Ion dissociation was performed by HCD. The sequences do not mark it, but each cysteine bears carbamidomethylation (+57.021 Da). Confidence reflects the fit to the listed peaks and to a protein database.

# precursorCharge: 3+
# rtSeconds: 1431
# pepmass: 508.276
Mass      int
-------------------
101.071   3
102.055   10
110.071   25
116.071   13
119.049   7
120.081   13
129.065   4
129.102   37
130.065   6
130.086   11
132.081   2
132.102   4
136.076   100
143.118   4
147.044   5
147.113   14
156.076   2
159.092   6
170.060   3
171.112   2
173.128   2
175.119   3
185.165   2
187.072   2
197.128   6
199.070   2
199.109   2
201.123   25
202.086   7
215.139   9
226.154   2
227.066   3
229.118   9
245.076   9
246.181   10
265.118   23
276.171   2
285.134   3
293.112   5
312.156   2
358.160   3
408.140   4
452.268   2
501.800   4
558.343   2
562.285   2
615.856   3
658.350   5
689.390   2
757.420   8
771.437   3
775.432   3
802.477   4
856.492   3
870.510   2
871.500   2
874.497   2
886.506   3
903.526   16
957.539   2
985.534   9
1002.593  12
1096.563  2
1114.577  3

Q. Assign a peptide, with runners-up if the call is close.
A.
  YEDIVTLRTGEVK (confidence 0.99)

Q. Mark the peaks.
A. 136.076 is immonium Y; 129.102 is y1-H2O; 201.123 is internal VT; 265.118 is a2; 903.526 is y8; 147.113 is y1; 1002.593 is y9; 130.086 is y1-NH3; 246.181 is y2; 102.055 is immonium E; 229.118 is internal DI; 245.076 is internal ED; 215.139 is internal TL; 197.128 is internal TL-H2O; 293.112 is b2; 802.477 is y7; 501.800 is y9^2; 408.140 is b3; 615.856 is y11^2; 358.160 is internal EDI; 886.506 is y8-NH3; 227.066 is internal ED-H2O; 689.390 is y6; 558.343 is y10^2; 452.268 is y8^2; 187.072 is internal GE; 173.128 is internal VT-CO

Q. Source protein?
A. B-cell antigen receptor complex-associated protein beta chain (CD79B, P40259), residues 207 to 219.

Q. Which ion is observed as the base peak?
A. The m/z 136.076 peak is immonium Y, meaning the immonium ion of tyrosine.

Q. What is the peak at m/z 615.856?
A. Peak at m/z 615.856, assigned y11^2: the last 11 residues (DIVTLRTGEVK), charge 2+.

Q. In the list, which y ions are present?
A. y1, y2, y6, y7, y8, y9, y10 and y11.